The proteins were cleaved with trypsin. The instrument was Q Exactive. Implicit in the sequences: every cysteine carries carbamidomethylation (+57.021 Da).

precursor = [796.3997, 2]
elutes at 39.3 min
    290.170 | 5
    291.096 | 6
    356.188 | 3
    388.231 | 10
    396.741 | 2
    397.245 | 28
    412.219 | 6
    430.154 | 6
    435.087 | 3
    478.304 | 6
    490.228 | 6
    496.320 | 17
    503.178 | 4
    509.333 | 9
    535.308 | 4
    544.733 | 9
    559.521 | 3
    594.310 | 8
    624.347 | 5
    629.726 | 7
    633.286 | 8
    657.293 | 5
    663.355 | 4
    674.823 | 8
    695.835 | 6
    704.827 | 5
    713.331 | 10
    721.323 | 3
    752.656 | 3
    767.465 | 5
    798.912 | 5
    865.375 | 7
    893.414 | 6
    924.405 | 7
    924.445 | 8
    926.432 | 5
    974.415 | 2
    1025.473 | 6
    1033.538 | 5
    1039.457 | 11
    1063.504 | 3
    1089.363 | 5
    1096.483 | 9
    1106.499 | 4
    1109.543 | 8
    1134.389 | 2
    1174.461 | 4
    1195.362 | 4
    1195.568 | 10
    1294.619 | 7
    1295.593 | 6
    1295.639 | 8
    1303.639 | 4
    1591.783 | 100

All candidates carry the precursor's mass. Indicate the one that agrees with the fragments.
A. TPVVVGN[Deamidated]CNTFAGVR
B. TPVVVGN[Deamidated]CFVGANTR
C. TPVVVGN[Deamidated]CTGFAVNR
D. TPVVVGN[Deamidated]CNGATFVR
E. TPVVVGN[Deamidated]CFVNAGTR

Answer: C (TPVVVGN[Deamidated]CTGFAVNR).

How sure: very strong, 98%
Fragment matches: y3 388.231; y6 663.355; y8 924.445; y9 1039.457; y10 1096.483; y11 1195.568; y12 1294.619; b4 397.245; b5 496.320; b13 1303.639; b5-H2O 478.304; p 1591.783